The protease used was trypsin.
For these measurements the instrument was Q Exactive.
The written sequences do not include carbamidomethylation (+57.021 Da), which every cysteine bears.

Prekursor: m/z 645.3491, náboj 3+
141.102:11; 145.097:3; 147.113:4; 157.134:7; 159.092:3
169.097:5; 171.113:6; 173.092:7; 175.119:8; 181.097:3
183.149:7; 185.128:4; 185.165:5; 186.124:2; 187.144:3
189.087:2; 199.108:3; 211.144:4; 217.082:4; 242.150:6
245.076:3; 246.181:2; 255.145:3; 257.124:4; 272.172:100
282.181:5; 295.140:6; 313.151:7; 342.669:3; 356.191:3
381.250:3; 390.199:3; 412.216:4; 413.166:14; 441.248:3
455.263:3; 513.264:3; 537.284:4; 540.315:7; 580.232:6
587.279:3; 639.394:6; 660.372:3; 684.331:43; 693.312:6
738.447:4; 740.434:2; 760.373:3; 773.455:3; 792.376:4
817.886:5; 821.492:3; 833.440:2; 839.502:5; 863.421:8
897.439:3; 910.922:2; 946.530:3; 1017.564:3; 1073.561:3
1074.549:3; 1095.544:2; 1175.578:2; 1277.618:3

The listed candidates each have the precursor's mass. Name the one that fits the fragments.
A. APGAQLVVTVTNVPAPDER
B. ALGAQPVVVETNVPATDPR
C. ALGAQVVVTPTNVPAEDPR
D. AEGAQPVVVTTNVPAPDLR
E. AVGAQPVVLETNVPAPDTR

Chosen: C (ALGAQVVVTPTNVPAEDPR). The number of matched b and y ions is 6 for A, 5 for B, 13 for C, 2 for D and 2 for E.

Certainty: 99%
Interpreted peaks: {"141.10": "PA-CO internal", "157.13": "a2", "169.10": "PA internal", "171.11": "LG internal", "175.12": "y1", "181.10": "TP-H2O internal", "185.13": "b2", "199.11": "TP internal", "217.08": "ED-CO internal", "242.15": "b3", "245.08": "ED internal", "255.15": "y2-NH3", "257.12": "GAQ internal", "272.17": "y2", "295.14": "PTN-H2O internal", "313.15": "PTN internal", "342.67": "y6++", "356.19": "GAQV internal", "412.22": "PTNV internal", "413.17": "PAED internal", "441.25": "b5", "540.32": "b6", "587.28": "y5", "684.33": "y6", "738.45": "b8", "821.49": "b9-H2O", "839.50": "b9", "897.44": "y8", "1095.54": "y10"}